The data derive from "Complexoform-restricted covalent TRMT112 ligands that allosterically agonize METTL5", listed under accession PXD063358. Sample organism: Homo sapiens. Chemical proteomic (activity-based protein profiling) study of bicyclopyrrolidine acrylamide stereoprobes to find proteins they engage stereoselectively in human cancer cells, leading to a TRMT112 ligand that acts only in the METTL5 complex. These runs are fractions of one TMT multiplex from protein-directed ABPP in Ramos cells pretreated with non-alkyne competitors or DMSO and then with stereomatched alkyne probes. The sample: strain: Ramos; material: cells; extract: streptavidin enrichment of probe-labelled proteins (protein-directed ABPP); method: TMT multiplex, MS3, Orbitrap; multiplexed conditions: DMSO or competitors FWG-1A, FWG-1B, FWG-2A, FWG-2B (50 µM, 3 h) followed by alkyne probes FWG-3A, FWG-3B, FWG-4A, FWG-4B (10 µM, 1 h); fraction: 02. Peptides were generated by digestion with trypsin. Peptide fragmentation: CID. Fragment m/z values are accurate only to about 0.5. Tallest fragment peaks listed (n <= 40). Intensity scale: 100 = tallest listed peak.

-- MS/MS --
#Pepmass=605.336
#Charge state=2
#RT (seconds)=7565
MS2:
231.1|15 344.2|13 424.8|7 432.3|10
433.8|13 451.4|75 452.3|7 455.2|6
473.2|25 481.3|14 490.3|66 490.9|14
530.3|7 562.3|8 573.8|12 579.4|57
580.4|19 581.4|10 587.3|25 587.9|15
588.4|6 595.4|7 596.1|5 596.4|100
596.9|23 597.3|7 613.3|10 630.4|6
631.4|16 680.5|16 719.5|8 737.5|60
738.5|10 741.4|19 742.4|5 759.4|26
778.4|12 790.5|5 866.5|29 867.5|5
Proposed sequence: TEIEGTQK[TMTpro] (99%)
Elemental formula: C45[13C]7H89N11[15N]2O19; Matched intensity: 78%; Cleavages seen: 6 of 7; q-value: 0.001; Protein: Protein-tyrosine kinase 2-beta (PTK2B, Q14289); Neutral mass: 1208.657 Da; Order not shown by the fragments: T1-E2
Peak identities:
m/z 231.1: b2
m/z 344.2: b3
m/z 424.8: y5-H2O^2+
m/z 433.8: y5^2+
m/z 451.4: y1
m/z 452.3: y1 iso1
m/z 455.2: b4-H2O
m/z 473.2: b4
m/z 490.3: y6^2+
m/z 530.3: b5
m/z 562.3: y2-NH3
m/z 579.4: y2
m/z 580.4: y2 iso1
m/z 596.4: precursor-H2O^2+
m/z 613.3: b6-H2O
m/z 631.4: b6
m/z 680.5: y3
m/z 719.5: y4-H2O
m/z 737.5: y4
m/z 738.5: y4 iso1
m/z 741.4: b7-H2O
m/z 759.4: b7
m/z 866.5: y5
m/z 867.5: y5 iso1